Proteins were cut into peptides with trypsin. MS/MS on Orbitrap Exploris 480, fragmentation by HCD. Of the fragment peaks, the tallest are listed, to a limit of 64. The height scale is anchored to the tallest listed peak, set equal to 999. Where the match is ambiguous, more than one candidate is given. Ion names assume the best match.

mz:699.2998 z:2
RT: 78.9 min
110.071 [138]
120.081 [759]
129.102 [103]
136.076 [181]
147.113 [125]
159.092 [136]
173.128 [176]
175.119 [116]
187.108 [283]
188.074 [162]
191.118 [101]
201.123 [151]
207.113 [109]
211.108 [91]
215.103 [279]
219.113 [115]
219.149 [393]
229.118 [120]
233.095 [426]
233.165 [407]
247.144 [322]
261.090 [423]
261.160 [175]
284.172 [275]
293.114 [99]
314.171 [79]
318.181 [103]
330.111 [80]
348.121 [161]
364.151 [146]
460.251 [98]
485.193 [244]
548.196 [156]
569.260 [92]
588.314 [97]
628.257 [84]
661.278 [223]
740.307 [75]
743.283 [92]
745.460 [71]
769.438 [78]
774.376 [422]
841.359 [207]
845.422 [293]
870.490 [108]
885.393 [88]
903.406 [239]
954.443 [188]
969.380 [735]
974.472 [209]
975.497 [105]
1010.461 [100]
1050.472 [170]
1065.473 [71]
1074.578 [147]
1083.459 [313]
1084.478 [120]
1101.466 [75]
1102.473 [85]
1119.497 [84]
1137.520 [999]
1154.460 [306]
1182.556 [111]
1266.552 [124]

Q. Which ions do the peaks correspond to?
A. y1 +K 147.113, y2 +H 284.172, y4 +C(mmts)D 548.196, y5 +L 661.278, y7 +EL 903.406, y8 +F 1050.472, y9 +S 1137.520, y9++ 569.260, y10 +E 1266.552, b2 +ME 261.090, b3 +S 348.121, y1-H2O 129.102, y7-H2O 885.393, y9-H2O 1119.497, b3-H2O 330.111, a2 233.095, int(ESF) 364.151, immonium H 110.071, immonium F 120.081

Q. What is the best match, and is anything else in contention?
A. MESFELLC(mmts)DHK [0.99]
Probably co-isolated: DVVELTDDTFDK, charge 2, m/z 698.83; its peaks: b2 215.103, b3 314.171, y6 740.307, y7 841.359, y8 954.443, y10 1182.556